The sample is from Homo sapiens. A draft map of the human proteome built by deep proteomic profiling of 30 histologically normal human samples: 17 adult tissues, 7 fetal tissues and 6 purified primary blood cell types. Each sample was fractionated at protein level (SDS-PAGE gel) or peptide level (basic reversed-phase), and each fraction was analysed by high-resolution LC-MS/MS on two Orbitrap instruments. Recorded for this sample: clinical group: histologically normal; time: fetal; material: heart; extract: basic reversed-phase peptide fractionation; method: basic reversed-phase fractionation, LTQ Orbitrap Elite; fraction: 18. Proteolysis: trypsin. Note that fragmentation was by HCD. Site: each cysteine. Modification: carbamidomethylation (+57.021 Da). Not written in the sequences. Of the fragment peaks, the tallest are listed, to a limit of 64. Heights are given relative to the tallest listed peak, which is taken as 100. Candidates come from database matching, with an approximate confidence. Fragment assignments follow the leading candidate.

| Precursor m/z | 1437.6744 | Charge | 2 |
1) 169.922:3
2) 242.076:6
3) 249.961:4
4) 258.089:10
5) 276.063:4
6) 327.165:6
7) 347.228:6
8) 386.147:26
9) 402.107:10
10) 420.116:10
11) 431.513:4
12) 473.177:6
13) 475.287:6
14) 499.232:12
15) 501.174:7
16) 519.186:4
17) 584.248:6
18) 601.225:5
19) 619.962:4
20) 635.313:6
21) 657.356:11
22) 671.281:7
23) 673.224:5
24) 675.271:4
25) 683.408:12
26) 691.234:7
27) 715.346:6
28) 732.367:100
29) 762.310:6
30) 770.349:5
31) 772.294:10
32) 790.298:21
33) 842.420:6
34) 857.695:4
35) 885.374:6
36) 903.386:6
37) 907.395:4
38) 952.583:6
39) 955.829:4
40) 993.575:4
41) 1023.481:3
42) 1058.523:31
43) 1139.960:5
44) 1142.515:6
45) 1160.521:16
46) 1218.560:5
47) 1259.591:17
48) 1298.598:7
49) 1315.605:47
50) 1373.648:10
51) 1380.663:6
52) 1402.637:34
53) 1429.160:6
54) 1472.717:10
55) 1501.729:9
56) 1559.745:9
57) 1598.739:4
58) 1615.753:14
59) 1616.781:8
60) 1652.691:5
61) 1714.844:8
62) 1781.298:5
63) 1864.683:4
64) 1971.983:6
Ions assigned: y6 = 732.367 | y11 = 1315.605 | y12 = 1402.637 | y9 = 1058.523 | internal QPC = 386.147 | b8 = 790.298 | b12 = 1259.591 | b11 = 1160.521 | y14 = 1615.753 | internal PCQL = 499.232 | b8-18 = 772.294 | b4 = 420.116 | b13 = 1373.648 | internal PC = 258.089 | b4-18 = 402.107 | b14 = 1472.717 | b15 = 1559.745 | y13 = 1501.729 | y15 = 1714.844 | b5-18 = 501.174 | b7 = 691.234 | y11-17 = 1298.598 | y17 = 1971.983 | b9-18 = 885.374 | y5 = 635.313 | b11-18 = 1142.515 | internal PCPTQ = 584.248 | y6-17 = 715.346 | a8 = 762.310 | b9 = 903.386 | y7-18 = 842.420 | y3 = 347.228 | y4 = 475.287 | internal PTQ = 327.165 | prec-17(2+) = 1429.160 | y10 = 1218.560 | b7-18 = 673.224 | b5 = 519.186 | b2 = 276.063 | y14-17 = 1598.739
Top hit: DCGSVDGVIKEVNVSPCPTQPCQLSK (99%)
Modifications: only the fixed ones; Elemental formula: C118H196N34O43S3; Precursor error: -0.5 ppm; Explained intensity: 81%; Bonds covered: 17 of 25; From protein: NPC intracellular cholesterol transporter 2 (NPC2, P61916); Neutral mass: 2873.334 Da